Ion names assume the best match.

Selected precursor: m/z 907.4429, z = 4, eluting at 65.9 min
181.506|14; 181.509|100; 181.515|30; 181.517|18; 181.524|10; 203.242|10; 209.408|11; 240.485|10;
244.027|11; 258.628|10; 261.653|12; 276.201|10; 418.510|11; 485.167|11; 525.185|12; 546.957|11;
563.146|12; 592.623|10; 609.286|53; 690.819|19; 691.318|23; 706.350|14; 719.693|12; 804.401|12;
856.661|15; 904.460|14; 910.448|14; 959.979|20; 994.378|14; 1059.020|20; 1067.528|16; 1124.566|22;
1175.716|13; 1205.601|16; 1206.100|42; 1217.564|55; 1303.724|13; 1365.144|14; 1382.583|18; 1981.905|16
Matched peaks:
mz,ion
609.286,y11++
690.819,y12++
691.318,y12++ iso1
910.448,b15++
959.979,b16++
1059.020,b18-NH3++
1067.528,b18++
1205.601,b20++
1206.100,b20++ iso1
1217.564,y11
1382.583,b11
Matches:
  RQDLFDSEEFDPVKLVNTLYPDEGSLTDLDR: 60%
  something else: 40%
Precursor neutral mass: 3625.742 Da

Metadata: Organism: Chlamydomonas reinhardtii. Conditions of this sample: strain: CC-4422 (dhc1b-3, mt+); genotype: dhc1b-3 temperature-sensitive dynein-2 heavy chain mutant; material: cilia; treatment: 34 °C for 10 hours, in situ DSSO cross-linking; medium: Tris-acetate-phosphate (TAP); extract: DSSO cross-linked peptides, size exclusion chromatography fraction; fraction: SEC A4. The digestion used trypsin. Acquisition was done on Orbitrap Eclipse.